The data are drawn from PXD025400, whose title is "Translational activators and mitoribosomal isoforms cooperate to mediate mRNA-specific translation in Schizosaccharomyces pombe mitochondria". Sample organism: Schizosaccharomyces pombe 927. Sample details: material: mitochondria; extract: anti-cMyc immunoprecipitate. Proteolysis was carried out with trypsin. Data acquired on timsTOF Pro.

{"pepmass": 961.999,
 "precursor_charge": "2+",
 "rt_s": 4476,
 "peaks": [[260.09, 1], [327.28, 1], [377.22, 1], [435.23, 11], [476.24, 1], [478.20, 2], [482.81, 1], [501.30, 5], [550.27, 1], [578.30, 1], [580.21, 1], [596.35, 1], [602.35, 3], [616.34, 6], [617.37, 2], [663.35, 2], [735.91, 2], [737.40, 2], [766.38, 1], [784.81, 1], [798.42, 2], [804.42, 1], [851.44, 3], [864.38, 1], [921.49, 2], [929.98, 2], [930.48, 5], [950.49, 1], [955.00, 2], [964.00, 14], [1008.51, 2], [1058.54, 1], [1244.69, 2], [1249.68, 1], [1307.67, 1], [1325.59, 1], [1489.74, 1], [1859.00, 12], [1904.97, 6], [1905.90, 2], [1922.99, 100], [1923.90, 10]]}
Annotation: 435.23 -> y3, 550.27 -> y4, 663.35 -> y5, 851.44 -> y7, 950.49 -> y8, 1307.67 -> y11, 501.30 -> b5, 616.34 -> b6, 1922.99 -> prec
Putative IDs: {"KGTLTDPIM[+15.9949]VTSLDPYR": 0.90}
Modifications: oxidation on M9
Cleavages seen: 7 of 16
Protein: Cytochrome c oxidase subunit 4, mitochondrial (cox4, P79010)
Protein positions: 100-116
Precursor neutral mass: 1921.983 Da
Order not shown by the fragments: K1-T5, P7-M9, T11-S12, P15-R17